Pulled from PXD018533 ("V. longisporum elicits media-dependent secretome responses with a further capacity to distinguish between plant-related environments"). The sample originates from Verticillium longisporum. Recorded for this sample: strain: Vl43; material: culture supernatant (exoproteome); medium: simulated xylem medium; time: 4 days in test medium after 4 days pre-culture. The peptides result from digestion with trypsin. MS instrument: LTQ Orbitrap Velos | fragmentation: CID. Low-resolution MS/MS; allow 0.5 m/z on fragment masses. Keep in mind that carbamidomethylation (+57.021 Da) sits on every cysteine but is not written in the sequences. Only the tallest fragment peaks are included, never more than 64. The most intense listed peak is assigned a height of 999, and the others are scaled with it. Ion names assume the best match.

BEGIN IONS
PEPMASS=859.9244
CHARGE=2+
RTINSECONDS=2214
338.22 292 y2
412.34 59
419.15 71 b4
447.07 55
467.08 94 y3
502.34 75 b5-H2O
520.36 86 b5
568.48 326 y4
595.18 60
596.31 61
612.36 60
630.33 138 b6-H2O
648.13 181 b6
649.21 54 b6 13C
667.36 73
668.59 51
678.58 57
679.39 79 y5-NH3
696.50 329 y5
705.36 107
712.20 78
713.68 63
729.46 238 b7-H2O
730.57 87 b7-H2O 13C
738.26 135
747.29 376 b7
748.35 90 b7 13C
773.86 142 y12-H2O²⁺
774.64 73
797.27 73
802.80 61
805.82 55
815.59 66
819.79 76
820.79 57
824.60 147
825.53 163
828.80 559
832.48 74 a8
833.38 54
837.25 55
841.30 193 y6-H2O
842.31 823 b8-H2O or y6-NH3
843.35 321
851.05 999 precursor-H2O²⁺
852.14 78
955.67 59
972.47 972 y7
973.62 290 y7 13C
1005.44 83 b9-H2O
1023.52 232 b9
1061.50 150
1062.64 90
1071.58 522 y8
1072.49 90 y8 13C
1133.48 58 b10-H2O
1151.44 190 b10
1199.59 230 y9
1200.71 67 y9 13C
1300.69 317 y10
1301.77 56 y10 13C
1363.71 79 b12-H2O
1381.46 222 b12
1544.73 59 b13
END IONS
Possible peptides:
  PGTYTQVLYQTEYR - 0.98
PTMs: none | Elemental formula: C78H115N19O25 | Calculated mass: 1717.8312 Da | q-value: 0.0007 | Order not shown by the fragments: P1-Y4, L8-Y9